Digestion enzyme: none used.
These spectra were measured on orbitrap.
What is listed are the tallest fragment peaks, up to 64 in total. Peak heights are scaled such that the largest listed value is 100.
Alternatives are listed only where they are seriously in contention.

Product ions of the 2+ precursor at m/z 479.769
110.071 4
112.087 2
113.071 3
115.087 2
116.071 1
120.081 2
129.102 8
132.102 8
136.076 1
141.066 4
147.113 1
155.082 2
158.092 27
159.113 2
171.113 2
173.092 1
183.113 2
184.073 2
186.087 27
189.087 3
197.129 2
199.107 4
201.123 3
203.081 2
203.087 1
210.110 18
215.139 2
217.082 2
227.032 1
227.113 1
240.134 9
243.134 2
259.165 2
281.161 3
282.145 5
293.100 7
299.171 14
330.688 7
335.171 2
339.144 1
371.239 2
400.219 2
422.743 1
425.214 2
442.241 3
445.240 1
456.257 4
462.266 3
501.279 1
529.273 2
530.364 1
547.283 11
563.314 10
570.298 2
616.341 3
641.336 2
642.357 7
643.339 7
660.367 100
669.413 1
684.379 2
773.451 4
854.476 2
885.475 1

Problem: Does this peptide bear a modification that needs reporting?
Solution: Negative.

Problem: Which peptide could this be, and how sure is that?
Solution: {"NAIPTSRSL": "99%"}

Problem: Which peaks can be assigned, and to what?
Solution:
* 660.367 = y6
* 158.092 = a2
* 186.087 = b2
* 299.171 = b3
* 563.314 = y5
* 132.102 = y1
* 642.357 = y6-H2O
* 330.688 = y6++
* 643.339 = y6-NH3
* 282.145 = b3-NH3
* 773.451 = y7
* 199.107 = internal-PT
* 462.266 = y4
* 189.087 = internal-TS
* 281.161 = b3-H2O
* 442.241 = internal-PTSR
* 201.123 = y2-H2O
* 171.113 = internal-PT-CO
* 529.273 = internal-PTSRS
* 112.087 = immonium R-NH3
* 422.743 = y8++
* 445.240 = y4-NH3